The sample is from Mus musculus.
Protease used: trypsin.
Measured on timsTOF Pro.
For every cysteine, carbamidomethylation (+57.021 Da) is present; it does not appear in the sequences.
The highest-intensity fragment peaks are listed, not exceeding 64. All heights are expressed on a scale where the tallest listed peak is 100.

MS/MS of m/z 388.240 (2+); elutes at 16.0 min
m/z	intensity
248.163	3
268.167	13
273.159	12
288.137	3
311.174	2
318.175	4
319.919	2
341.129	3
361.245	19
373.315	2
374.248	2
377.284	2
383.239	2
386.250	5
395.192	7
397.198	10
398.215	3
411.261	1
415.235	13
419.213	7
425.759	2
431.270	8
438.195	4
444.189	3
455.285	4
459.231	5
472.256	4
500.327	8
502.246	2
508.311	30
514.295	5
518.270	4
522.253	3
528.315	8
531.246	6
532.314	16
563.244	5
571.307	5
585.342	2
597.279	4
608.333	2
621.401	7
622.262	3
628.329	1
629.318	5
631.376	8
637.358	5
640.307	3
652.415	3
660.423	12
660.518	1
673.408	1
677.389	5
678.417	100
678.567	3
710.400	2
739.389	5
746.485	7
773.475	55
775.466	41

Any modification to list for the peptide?
None.

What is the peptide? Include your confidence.
PGIFITK, probability 0.95

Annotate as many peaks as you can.
  248.16 y2
  268.17 b3
  361.25 y3
  415.24 b4
  500.33 a5
  508.31 y4
  528.32 b5
  621.40 y5
  678.42 y6

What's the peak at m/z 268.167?
Peak at m/z 268.167, assigned b3: the first 3 residues (PGI), charge 1+.

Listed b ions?
b3, b4 and b5.

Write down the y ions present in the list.
y2, y3, y4, y5 and y6.

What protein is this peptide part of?
Disks large homolog 2 (Dlg2, Q91XM9), residues 125 to 131; number of other genes with the same peptide: 1.